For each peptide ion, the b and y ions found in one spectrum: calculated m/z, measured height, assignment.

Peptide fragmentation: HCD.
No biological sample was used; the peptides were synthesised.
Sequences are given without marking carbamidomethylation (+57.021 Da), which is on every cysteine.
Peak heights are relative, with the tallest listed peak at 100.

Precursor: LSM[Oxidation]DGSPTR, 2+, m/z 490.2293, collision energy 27
<peaks>
175.119 [4.00] [y1]
201.123 [26.00] [b2]
276.167 [2.00] [y2]
348.159 [4.00] [b3]
373.219 [37.01] [y3]
390.171 [87.01] [y7(2+)]
433.687 [91.02] [y8(2+)]
460.251 [15.00] [y4]
463.186 [10.00] [b4]
517.273 [56.01] [y5]
520.207 [2.00] [b5]
607.239 [2.00] [b6]
632.300 [100.00] [y6]
779.335 [52.00] [y7]
866.367 [48.00] [y8]
</peaks>

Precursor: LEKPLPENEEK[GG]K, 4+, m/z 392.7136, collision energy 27
<peaks>
147.113 [10.00] [y1]
234.644 [2.00] [b4(2+)]
243.134 [38.99] [b2]
291.186 [15.00] [b5(2+)]
324.172 [5.00] [y4(2+)]
329.830 [6.00] [y7(3+)]
339.713 [8.00] [b6(2+)]
371.229 [11.00] [b3]
389.251 [14.00] [y2]
404.234 [10.00] [b7(2+)]
468.282 [39.99] [b4]
494.241 [100.00] [y7(2+)]
518.293 [15.00] [y3]
525.777 [3.00] [b9(2+)]
550.783 [3.00] [y8(2+)]
581.366 [37.01] [b5]
599.309 [7.00] [y9(2+)]
647.336 [29.00] [y4]
663.357 [3.00] [y10(2+)]
761.379 [32.01] [y5]
807.461 [5.00] [b7]
890.421 [16.00] [y6]
987.474 [16.00] [y7]
</peaks>

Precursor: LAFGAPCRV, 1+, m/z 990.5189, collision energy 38
<peaks>
185.128 [71.44] [b2]
274.187 [57.13] [y2]
332.197 [14.28] [b3]
389.218 [85.69] [b4]
460.255 [21.42] [b5]
531.271 [100.00] [y4]
602.308 [35.72] [y5]
659.329 [42.85] [y6]
806.398 [21.42] [y7]
873.440 [35.72] [b8]
</peaks>

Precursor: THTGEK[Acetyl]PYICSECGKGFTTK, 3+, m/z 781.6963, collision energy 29
<peaks>
147.113 [17.00] [y1]
239.114 [100.00] [b2]
248.160 [11.00] [y2]
340.162 [25.00] [b3]
348.669 [16.00] [b6(2+)]
349.208 [13.00] [y3]
397.196 [18.99] [b7(2+)]
449.726 [5.00] [y8(2+)]
478.727 [15.00] [b8(2+)]
526.226 [6.00] [b5]
535.269 [5.00] [b9(2+)]
553.298 [22.00] [y5]
557.763 [6.00] [y10(2+)]
637.779 [24.00] [y11(2+)]
694.321 [12.00] [y12(2+)]
696.331 [77.00] [b6]
738.414 [16.00] [y7]
775.853 [6.00] [y13(2+)]
824.379 [66.02] [y14(2+)]
898.445 [29.00] [y8]
909.432 [18.99] [y15(2+)]
956.447 [37.01] [b8]
1002.464 [23.00] [y17(2+)]
1027.488 [16.00] [y9]
1052.988 [54.98] [y18(2+)]
1069.531 [16.00] [b9]
1114.520 [37.99] [y10]
1229.562 [4.00] [b10]
1274.550 [71.00] [y11]
1387.634 [15.00] [y12]
1647.750 [33.01] [y14]
</peaks>